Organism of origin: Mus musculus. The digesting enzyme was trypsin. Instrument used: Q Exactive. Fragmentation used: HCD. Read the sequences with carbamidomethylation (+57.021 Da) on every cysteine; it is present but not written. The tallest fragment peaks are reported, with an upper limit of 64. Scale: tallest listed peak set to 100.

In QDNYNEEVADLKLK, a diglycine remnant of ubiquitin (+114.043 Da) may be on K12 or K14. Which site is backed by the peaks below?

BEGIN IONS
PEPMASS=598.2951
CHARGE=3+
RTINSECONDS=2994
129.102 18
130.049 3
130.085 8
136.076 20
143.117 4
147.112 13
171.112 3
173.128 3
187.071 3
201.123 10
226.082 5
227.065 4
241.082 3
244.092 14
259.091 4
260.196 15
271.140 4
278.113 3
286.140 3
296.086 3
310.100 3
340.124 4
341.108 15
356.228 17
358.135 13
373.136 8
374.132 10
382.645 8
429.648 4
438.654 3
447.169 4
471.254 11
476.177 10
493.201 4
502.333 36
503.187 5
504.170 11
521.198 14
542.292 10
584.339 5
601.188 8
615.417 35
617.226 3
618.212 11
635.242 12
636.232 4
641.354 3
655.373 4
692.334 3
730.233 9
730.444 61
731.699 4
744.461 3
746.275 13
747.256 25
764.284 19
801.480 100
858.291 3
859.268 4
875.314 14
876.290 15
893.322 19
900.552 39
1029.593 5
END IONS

The modified residue is K12: QDNYNEEVADLK(+114.04)LK. Fits K12, not K14: y1 at 147.112 and y2 at 260.196.

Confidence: almost certain, 99%
Identified fragments: 147.11 is y1, 260.20 is y2, 502.33 is y3, 615.42 is y4, 730.44 is y5, 801.48 is y6, 900.55 is y7, 1029.59 is y8, 244.09 is b2, 358.14 is b3, 521.20 is b4, 635.24 is b5, 764.28 is b6, 893.32 is b7, 129.10 is y1-H2O, 130.09 is y1-NH3, 226.08 is b2-H2O, 227.07 is b2-NH3, 340.12 is b3-H2O, 341.11 is b3-NH3, 503.19 is b4-H2O, 504.17 is b4-NH3, 617.23 is b5-H2O, 618.21 is b5-NH3, 746.28 is b6-H2O, 747.26 is b6-NH3, 875.31 is b7-H2O, 876.29 is b7-NH3, 493.20 is a4, 143.12 is internal VA-CO, 171.11 is internal VA, 187.07 is internal AD, 241.08 is internal EE-H2O, 259.09 is internal EE, 278.11 is internal NY, 286.14 is internal VAD, 356.23 is internal LK(+114.04), 373.14 is internal NEE, 471.25 is internal DLK(+114.04), 542.29 is internal ADLK(+114.04), 584.34 is internal DLK(+114.04)L, 136.08 is imm. Y